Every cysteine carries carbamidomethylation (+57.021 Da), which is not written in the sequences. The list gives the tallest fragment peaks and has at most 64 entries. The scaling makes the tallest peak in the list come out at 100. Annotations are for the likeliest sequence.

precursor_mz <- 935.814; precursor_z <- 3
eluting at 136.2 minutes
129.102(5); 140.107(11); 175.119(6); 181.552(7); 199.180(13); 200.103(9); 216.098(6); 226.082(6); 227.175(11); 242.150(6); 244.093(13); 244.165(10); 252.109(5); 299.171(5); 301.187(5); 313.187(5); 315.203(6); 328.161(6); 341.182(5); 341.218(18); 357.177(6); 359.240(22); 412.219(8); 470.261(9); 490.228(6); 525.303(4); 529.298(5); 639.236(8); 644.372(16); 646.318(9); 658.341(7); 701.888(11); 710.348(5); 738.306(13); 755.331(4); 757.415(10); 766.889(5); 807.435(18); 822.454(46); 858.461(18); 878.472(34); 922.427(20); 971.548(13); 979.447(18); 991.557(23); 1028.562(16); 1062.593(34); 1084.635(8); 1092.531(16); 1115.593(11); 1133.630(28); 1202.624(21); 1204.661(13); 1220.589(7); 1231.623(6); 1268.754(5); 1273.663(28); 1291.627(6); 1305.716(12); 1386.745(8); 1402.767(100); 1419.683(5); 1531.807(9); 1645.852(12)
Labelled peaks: 244.165 (y(2) +PK), 315.203 (y(3) +A), 529.298 (y(5) +VD), 658.341 (y(6) +E), 757.415 (y(7) +V), 858.461 (y(8) +T), 971.548 (y(9) +L), 1028.562 (y(10) +G), 1115.593 (y(11) +S), 1202.624 (y(12) +S), 1273.663 (y(13) +A), 1386.745 (y(14) +I), 252.109 (b(2) +NH), 639.236 (b(5) +EEE), 738.306 (b(6) +V), 922.427 (b(7) +K(prop)), 979.447 (b(8) +G), 490.228 (b(8)^2+), 1092.531 (b(9) +L), 1220.589 (b(10) +Q), 1291.627 (b(11) +A), 646.318 (b(11)^2+), 1419.683 (b(12) +Q), 710.348 (b(12)^2+), 766.889 (b(13)^2+ +I), 129.102 (y(1)-H2O), 412.219 (y(4)-H2O), 299.171 (internal GLQ), 313.187 (internal LQA), 328.161 (internal QAQ), 341.218 (internal VK(prop)G), 470.261 (internal EVK(prop)G)
ID: NHEEEVK(prop)GLQAQIASSGLTVEVDAPK
Conf.: fairly confident
Also possible: none found
Modified residues: propionylation on K7
Chemical formula: C120H197N33O44
Share of listed intensity explained: 39%
Protein: Keratin, type I cytoskeletal 18 (KRT18, P05783)
Residues: 216-241
Stretches of unproven order: N1-H2, V22-D23, P25-K26

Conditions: Species in the dataset: Escherichia coli and Homo sapiens. Experimental condition: strain: A549; material: cells; treatment: no fixation; dose: 1 mM labeling reagent; time: 30 min labeling; medium: Ham's F-12K with 10% FBS. Protease for the digest: trypsin. Fragmentation was carried out by HCD, with Orbitrap Eclipse as the instrument.